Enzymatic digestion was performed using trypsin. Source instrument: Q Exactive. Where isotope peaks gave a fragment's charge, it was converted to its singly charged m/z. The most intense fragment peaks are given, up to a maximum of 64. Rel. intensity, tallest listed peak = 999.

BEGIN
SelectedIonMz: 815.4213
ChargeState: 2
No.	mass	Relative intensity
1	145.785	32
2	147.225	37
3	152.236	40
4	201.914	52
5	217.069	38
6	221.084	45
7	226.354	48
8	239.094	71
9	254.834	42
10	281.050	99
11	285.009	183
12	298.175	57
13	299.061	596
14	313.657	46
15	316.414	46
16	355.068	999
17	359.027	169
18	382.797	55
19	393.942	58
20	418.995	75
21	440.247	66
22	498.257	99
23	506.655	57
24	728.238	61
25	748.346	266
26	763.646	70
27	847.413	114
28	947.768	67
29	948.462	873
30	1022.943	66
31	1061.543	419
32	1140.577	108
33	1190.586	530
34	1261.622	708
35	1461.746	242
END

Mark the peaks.
748.346 y6+, 847.413 y7+, 948.462 y8+, 1061.543 y9+, 1190.586 y10+, 1261.622 y11+, 1461.746 y13+, 440.247 b5+, 298.175 int. PSL, 498.257 int. PSLAE

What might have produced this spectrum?
APSLAELTVEDSELR
How sure: 99%
Not ruled out: -

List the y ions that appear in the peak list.
y6, y7, y8, y9, y10, y11 and y13.

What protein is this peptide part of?
CRS1 / YhbY (CRM) domain-containing protein (EMB1865, Q9LS51), residues 235 to 249 (other genes whose proteins hold it: 2).